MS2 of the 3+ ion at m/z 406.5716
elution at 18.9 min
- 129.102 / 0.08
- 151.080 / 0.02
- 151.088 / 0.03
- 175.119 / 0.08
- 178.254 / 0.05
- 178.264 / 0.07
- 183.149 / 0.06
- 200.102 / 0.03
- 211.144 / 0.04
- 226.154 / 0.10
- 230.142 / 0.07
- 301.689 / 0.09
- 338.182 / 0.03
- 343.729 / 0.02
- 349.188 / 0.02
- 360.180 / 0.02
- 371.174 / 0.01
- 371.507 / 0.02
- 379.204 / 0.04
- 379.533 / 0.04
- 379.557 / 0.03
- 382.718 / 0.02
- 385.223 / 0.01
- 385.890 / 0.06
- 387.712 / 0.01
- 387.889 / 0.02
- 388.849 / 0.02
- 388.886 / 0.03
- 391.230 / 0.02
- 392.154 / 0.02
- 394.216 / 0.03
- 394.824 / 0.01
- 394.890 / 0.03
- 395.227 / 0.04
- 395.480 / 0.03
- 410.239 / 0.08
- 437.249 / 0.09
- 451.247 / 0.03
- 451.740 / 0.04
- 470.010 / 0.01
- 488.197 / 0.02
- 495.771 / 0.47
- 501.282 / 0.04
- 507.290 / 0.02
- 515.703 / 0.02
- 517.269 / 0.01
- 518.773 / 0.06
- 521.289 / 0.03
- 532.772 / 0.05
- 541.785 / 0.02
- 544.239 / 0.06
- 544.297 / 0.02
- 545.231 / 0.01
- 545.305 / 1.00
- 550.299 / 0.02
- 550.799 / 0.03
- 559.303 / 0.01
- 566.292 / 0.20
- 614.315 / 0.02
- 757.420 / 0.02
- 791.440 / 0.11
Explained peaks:
  175.119 y1
  338.182 y2
  437.249 y3
  566.292 y4
  791.440 y6
  495.771 y8^2
  545.305 y9^2
  391.230 b7^2
  387.712 y6-17^2
  451.247 y7-18^2
  451.740 y7-17^2
  211.144 b2-17
  410.239 b4-17
  507.290 b5-17
  382.718 b7-17^2
  200.102 internal AQ
  226.154 internal PK
Possible sequences:
1. KVAQPKEVYR (99%)
Chemical formula: C55H92N16O15 | Mass error: +0.1 ppm | Cleavages seen: 7 of 9 | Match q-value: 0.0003 | Protein: Heterogeneous nuclear ribonucleoprotein D-like (HNRNPDL, O14979) | Location: 306-315 | Species: Homo sapiens

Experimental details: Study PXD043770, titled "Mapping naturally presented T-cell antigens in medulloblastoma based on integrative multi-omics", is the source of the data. Sample source (organism): Homo sapiens. Sample details: material: brain tumor tissue; clinical group: medulloblastoma; extract: HLA class I immunoprecipitation (W6/32). Which protease was used? None; the peptides were measured undigested. Spectra were acquired by CID fragmentation; the instrument was Orbitrap Fusion Lumos.